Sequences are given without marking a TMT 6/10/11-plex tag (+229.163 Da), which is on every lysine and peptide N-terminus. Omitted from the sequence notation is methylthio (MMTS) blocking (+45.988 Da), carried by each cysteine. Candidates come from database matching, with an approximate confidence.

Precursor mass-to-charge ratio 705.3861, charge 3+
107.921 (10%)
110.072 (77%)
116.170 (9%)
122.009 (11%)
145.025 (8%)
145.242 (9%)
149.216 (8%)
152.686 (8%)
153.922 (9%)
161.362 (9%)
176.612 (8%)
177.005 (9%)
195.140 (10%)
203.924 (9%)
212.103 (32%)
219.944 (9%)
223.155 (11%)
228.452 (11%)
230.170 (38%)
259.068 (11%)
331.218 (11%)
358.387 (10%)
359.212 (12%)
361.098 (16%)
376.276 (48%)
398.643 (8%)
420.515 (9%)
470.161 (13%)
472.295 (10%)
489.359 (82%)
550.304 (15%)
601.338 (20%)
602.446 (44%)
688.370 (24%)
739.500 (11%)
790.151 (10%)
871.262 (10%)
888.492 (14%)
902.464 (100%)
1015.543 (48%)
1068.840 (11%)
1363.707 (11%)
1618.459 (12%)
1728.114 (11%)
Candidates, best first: {"EIESVDLPNCHLIK": 0.99}
Theoretical neutral mass: 2113.1317 Da
Cleavages seen: 11 of 13
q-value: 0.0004
Organism: Oryctolagus cuniculus
Observed mass: 2113.136 Da
Assigned peaks:
- y1 +K, 376.276
- y2 +I, 489.359
- y3 +L, 602.446
- y4 +H, 739.500
- y5 +C, 888.492
- y7^2+ +PN, 550.304
- b1 +E, 359.212
- b2 +I, 472.295
- b3 +E, 601.338
- b4 +S, 688.370
- b6 +VD, 902.464
- b7 +L, 1015.543
- a1, 331.218
- internal-PN, 212.103
- internal-PNC, 361.098
- Imm-H, 110.072
- tag ion, 230.170

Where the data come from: Taxonomy: Oryctolagus cuniculus. Sample conditions: strain: New Zealand White; material: left ventricular myocardium; tmt channels: daunorubicin-treated and saline control, 3 animals each. Proteins were cut into peptides with trypsin. Data were collected with HCD fragmentation on Q Exactive.